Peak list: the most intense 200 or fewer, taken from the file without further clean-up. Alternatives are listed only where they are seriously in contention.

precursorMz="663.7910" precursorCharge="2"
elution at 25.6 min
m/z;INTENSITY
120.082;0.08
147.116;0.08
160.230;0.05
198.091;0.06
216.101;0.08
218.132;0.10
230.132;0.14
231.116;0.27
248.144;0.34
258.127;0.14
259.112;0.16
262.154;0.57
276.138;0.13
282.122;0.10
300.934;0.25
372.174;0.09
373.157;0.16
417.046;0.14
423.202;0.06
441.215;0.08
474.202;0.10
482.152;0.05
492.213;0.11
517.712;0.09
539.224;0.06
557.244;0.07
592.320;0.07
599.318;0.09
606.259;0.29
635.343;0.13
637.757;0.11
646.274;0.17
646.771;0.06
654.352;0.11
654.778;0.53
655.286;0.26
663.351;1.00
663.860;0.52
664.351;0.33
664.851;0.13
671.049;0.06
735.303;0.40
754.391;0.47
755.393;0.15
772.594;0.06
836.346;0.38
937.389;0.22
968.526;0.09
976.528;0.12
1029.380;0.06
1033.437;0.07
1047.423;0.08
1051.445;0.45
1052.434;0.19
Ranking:
1. QFNTTENDDSR - 0.99
Mods: none; Chemical formula: C52H79N17O24; Theoretical neutral mass: 1325.5484 Da; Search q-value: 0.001; Protein match: ATP-dependent helicase/nuclease subunit A (addA, A0A9Q3SWN8); Species: Leuconostoc gasicomitatum; Residues the ladder does not order: Q1-F2, S10-R11
Matched peaks:
mz,ion
262.15,y2
654.78,prec-H2O²⁺
1051.45,y9
735.30,y6
836.35,y7
248.14,a2
606.26,y5
655.29,prec-H2O²⁺ 13C
937.39,y8
259.11,b2-NH3
373.16,b3-NH3
258.13,b2-H2O
276.14,b2
492.21,y4
474.20,b4-NH3
517.71,y9-NH3²⁺
372.17,b3-H2O
216.10,internal NT
1047.42,b9-H2O
120.08,imm F
1033.44,y9-H2O
198.09,internal NT-H2O

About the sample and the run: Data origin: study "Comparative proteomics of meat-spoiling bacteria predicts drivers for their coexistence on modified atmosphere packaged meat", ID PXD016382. Digestion of the proteins employed trypsin. Fragmentation: HCD; instrument: Q Exactive HF-X.